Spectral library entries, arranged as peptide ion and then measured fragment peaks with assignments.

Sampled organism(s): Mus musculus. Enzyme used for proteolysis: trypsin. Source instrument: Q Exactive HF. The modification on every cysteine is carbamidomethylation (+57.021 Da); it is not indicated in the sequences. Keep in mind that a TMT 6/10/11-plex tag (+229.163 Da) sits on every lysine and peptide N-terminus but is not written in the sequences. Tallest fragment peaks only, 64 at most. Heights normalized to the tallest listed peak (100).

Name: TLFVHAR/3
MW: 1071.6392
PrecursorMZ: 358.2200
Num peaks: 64
103.055 4
110.072 71 imm(H)
112.087 4 imm(R-NH3)
114.067 5
115.087 3
116.071 5
120.081 100 imm(F)
138.066 2
157.109 2 y1-H2O+
158.093 9 y1-NH3+
165.621 5
166.061 5
173.150 3
175.119 49 y1+
175.156 4
176.160 5
181.108 8 int. HA-CO
186.124 3
186.153 2
187.108 2
188.160 4
192.111 21 y3++
209.104 18 int. HA
209.140 2 int. VH-CO
220.108 4
226.130 2
227.114 2
229.130 7 y2-NH3+
229.167 2
230.170 48 cleaved tag
237.135 9 int. VH
246.156 35 y2+
247.197 4
248.181 2
259.197 3
273.213 3
287.192 12
299.710 2
303.223 17 a1+
305.172 3
308.172 3 int. VHA
313.207 7
315.259 3
317.202 3
323.183 2
330.215 2
330.234 4
331.153 3
331.218 76 b1+
343.254 3
348.178 5
366.189 11 y3-NH3+
367.229 2
372.281 4
376.276 8
383.215 40 y3+
400.276 8
416.307 22 a2+
426.292 9 b2-H2O+
444.302 78 b2+
482.284 14 y4+
563.376 17 a3+
591.371 23 b3+
629.352 5 y5+
Confidence: near certain

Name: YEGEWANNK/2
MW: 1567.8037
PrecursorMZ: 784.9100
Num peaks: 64
101.071 5
102.056 3 imm(E)
110.072 7
115.087 2
120.081 2
136.076 3 imm(Y)
158.093 3
159.092 3 imm(W)
173.150 5
175.119 14
175.157 3
176.160 5
183.149 3
186.153 4
188.160 9
229.167 4
230.171 100 cleaved tag
244.093 3
247.197 2
273.213 5
274.188 6
287.192 3
313.244 3
317.204 3
319.173 4
345.197 8
353.182 2
365.239 9 a1+
376.276 17 y1+
393.234 13 b1+
403.230 3
463.309 2
466.286 2
473.293 3 y2-NH3+
480.267 3
490.320 10 y2+
494.281 6 a2+
522.277 11 b2+
579.299 7 b3+
604.364 8 y3+
633.379 6
637.305 3
675.401 10 y4+
680.346 10 a4+
708.342 21 b4+
720.389 14
724.340 3
730.943 2
749.878 3
795.373 3
861.480 5 y5+
866.427 7 a5+
882.406 3
894.422 9 b5+
965.458 5 b6+
1047.546 4 y7+
1079.504 5 b7+
1176.587 3 y8+
1194.534 4
1339.648 2
1394.663 2
1410.696 4
1411.691 6
1413.695 5
Confidence: near certain

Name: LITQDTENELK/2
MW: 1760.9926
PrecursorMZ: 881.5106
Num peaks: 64
110.072 6
173.150 5
175.119 3
175.157 3
176.160 5
186.153 4
188.160 9
229.167 3
230.170 100 cleaved tag
287.192 7
301.208 3
315.260 16 a1+
331.218 3
343.254 31 b1+
359.213 6
372.244 4
376.276 38 y1+
387.255 4
415.251 8
428.343 4 a2+
447.313 5
456.339 14 b2+
460.260 5
474.288 4
487.308 3
489.361 11 y2+
502.283 8
504.335 6
557.388 5 b3+
560.399 3
587.373 4
607.329 4
615.367 4
618.403 3 y3+
634.343 4
651.363 3
672.426 32
685.445 3 b4+
708.378 2
730.396 9
732.449 6 y4+
736.372 11
776.473 6
800.474 13 b5+
815.484 4
817.489 8
845.422 37
861.489 3 y5+
873.431 7
889.561 3
962.538 7 y6+
976.463 13
986.523 3
1030.554 3 b7+
1061.548 3
1077.565 3 y7+
1089.546 6
1144.607 4 b8+
1202.590 3
1273.648 4 b9+
1306.670 5 y9+
1419.752 3 y10+
1604.869 5
1607.876 4
Confidence: near certain

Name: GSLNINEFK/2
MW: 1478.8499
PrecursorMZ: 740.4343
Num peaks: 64
101.101 2
110.072 6
112.088 2
120.081 8 imm(F)
136.076 2
158.093 2
159.092 4
173.150 6
175.119 8
176.160 6
186.153 6
188.160 12
201.124 3 int. SL
214.910 2
228.135 5 int. LN
229.167 3
230.171 100 cleaved tag
244.094 3 int. NE
259.197 5 a1+
274.188 2
287.192 13 b1+
315.167 3 int. SLN
315.260 3
331.254 2
343.255 3
346.229 16 a2+
366.218 2
374.224 36 b2+
376.276 33 y1+
459.314 16 a3+
487.309 19 b3+
500.283 8
504.337 3
523.346 26 y2+
556.334 3
573.357 13 a4+
601.352 62 b4+
634.374 6 y3-H2O+
645.315 3
652.388 10 y3+
686.442 16 a5+
707.893 4
714.436 19 b5+
731.918 5 precursor-NH3++
749.406 2 y4-NH3+
766.431 21 y4+
800.487 3 a6+
828.481 21 b6+
879.518 9 y5+
929.528 8 a7+
957.522 17 b7+
976.536 2 y6-NH3+
993.560 5 y6+
1071.519 2
1076.597 4 a8+
1104.585 7 b8+
1122.604 4
1250.696 4
1256.646 4
1304.713 5
1308.719 2
1321.731 10
1322.737 15
1325.742 10
Confidence: near certain

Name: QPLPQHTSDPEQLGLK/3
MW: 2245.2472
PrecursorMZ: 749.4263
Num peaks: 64
101.071 4 imm(Q)
102.055 3 imm(E)
110.072 100 imm(H)
115.087 11
171.077 3
173.150 5
175.119 7
176.160 6
183.150 3 int. PL-CO
188.160 4
193.109 3
195.088 3
198.124 4 int. PQ-CO
199.108 6 int. PE-CO
211.144 4 int. PL
221.104 6 int. HT-H2O
226.119 15 int. PQ
227.103 12 int. PE
228.145 5
230.170 58 cleaved tag
239.114 9 int. HT
244.129 4
246.156 18
247.197 4
270.689 7
284.686 5
330.234 17 y4++
331.218 3
355.161 16 int. PEQ
358.229 76 b1+
359.209 4
363.177 5 int. PQH
376.276 41 y1+
423.163 10
436.257 4 int. PLPQ
441.173 14 int. HTSD
451.774 6
455.282 14 b2+
465.772 8 b6++
489.361 14 y2+
493.295 3
507.289 3 b7-H2O++
516.296 6 b7++
540.372 18 a3+
546.382 61 y3+
550.808 4 b8-H2O++
568.366 77 b3+
608.320 8 b9-H2O++
617.327 9 b9++
648.274 6
659.467 27 y4+
666.284 10 int. PQHTSD
682.445 6
765.483 16 a5+
769.516 4
770.499 12 y5-NH3+
787.526 9 y5+
793.478 56 b5+
876.418 3
916.569 5 y6+
930.541 3 b6+
1013.621 33 y7+
1215.676 3 y9+
1316.722 3 y10+
Confidence: near certain